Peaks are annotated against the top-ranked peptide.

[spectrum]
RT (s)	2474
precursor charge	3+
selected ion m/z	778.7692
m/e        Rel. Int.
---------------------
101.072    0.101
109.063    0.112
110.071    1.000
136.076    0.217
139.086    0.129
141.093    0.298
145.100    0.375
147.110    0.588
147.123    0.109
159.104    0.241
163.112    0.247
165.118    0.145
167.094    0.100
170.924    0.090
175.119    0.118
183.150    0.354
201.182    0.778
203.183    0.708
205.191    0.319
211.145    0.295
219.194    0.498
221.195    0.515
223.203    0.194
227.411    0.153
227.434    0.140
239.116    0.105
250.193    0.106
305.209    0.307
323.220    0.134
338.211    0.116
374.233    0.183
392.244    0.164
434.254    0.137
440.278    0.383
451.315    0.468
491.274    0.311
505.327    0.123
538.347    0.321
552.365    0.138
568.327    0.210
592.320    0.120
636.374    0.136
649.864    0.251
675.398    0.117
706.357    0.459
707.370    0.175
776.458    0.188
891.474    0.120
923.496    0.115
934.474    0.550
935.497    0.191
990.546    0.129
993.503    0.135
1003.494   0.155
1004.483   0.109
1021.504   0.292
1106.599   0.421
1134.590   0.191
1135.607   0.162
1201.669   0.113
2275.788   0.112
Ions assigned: 110.071 immonium H; 305.209 cleaved tag; 451.315 y1+; 491.274 b1+; 538.347 y2+; 592.320 b2+; 675.398 y3+; 706.357 b3+; 776.458 y4+; 891.474 y5+; 934.474 b5+; 990.546 y6+; 993.503 a6+; 1003.494 b6-H2O+; 1004.483 b6-NH3+; 1021.504 b6+; 1106.599 a7+; 1134.590 b7+
Likeliest peptide: [iTRAQ8plex]-E[Carbamidomethyl]TNLDSLPLVDTHSK[iTRAQ8plex]
Assignment confidence: 40%

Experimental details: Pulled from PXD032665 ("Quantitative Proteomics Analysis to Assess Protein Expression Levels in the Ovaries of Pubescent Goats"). Organism(s): Capra hircus. Sample conditions: strain: Anhui white goat; material: ovary; itraq mix: prepubertal and pubertal ovaries. Proteins were proteolysed with trypsin. Source instrument: Q Exactive HF.